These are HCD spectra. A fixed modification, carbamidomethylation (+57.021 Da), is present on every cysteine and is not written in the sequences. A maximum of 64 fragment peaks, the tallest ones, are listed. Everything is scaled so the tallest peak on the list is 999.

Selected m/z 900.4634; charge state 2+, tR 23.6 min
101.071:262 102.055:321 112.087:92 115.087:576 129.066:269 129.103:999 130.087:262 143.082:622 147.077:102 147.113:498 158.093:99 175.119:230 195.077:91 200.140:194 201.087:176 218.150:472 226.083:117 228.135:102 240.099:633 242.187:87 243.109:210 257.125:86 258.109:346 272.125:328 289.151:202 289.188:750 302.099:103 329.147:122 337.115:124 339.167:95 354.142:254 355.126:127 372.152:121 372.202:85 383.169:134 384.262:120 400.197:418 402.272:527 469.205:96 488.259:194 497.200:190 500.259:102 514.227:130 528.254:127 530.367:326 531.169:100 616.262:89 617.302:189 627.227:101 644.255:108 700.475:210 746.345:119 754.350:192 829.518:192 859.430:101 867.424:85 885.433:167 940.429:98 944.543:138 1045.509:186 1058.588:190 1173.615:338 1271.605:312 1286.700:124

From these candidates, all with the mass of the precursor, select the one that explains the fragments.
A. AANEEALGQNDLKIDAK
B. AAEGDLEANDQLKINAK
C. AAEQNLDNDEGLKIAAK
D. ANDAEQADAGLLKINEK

Answer: C, AAEQNLDNDEGLKIAAK.

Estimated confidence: 99%
Annotated peaks:
  101.071 immonium Q
  102.055 immonium E
  115.087 a2
  129.103 y1-H2O
  130.087 y1-NH3
  143.082 b2
  147.113 y1
  200.140 y2-H2O
  201.087 internal-AE
  218.150 y2
  228.135 internal-NL
  240.099 internal-EQ-H2O
  242.187 internal-LK
  243.109 internal-QN
  258.109 internal-EQ
  272.125 b3
  289.188 y3
  302.099 internal-DEG
  329.147 internal-AEQ
  354.142 internal-EQN-H2O
  372.152 internal-EQN
  384.262 y4-H2O
  402.272 y4
  497.200 b5-NH3
  514.227 b5
  530.367 y5
  700.475 y7
  829.518 y8
  944.543 y9
  1058.588 y10
  1173.615 y11
  1286.700 y12